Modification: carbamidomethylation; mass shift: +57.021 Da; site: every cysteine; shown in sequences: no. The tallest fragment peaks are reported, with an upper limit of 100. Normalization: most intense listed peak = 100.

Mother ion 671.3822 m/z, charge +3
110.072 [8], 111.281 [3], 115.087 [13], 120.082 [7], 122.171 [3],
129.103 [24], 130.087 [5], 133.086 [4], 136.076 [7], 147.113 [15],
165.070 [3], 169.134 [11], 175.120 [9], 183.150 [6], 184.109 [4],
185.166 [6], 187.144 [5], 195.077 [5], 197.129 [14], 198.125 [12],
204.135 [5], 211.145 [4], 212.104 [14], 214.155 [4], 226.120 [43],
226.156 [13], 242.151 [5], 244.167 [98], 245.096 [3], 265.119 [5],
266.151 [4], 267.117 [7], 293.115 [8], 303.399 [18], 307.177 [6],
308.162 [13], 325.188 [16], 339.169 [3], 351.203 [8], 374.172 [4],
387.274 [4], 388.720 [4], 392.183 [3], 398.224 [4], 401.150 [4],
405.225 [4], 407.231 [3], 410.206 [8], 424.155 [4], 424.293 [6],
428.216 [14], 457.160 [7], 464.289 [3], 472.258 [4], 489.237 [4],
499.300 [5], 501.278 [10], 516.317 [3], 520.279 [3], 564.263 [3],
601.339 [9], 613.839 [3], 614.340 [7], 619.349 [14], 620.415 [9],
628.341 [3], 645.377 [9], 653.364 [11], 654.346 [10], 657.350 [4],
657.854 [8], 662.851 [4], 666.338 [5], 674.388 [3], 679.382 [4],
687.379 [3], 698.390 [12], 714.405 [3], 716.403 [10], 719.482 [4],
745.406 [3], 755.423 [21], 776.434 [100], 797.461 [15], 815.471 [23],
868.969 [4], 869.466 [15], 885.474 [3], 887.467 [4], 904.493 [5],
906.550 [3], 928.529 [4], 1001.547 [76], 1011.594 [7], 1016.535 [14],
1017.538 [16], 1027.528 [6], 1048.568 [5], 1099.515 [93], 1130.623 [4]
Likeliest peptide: EYVKVPVPVPQPYEVIR (prob. 0.99)
Calculated monoisotopic mass: 2011.1142 Da; Matched intensity: 32%; Bonds covered: 13 of 16; Protein: HL02234p (Vajk3, Q9V3Z9); Taxon: Drosophila melanogaster; Residues whose order the peaks leave open: E1-Y2, P8-V9, V15-I16
Fragment matches:
136.076 Y immonium
175.120 y1
265.119 a2
293.115 b2
374.172 b3-H2O
387.274 y3
388.720 y6++
392.183 b3
424.293 internal-VKVP
489.237 internal-PYEV
501.278 y8++
516.317 y4
520.279 b4
601.339 b5-H2O
619.349 b5
679.382 y5
698.390 b6-H2O
716.403 b6
776.434 y6
797.461 b7-H2O
815.471 b7
887.467 y7-NH3
904.493 y7
1001.547 y8
1011.594 b9
Probably mixed in: NPLFNPGHIFGK/2 at m/z 670.87, with y1 147.113, y2 204.135, b2 212.104, b3 325.188, y3 351.203, y4 464.289, b4 472.258, y7 755.423, y8 869.466, y9 1016.535

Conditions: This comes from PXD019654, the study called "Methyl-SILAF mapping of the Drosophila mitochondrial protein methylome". The sample was prepared from Drosophila melanogaster. Protein cleavage by trypsin. Fragmentation method: HCD.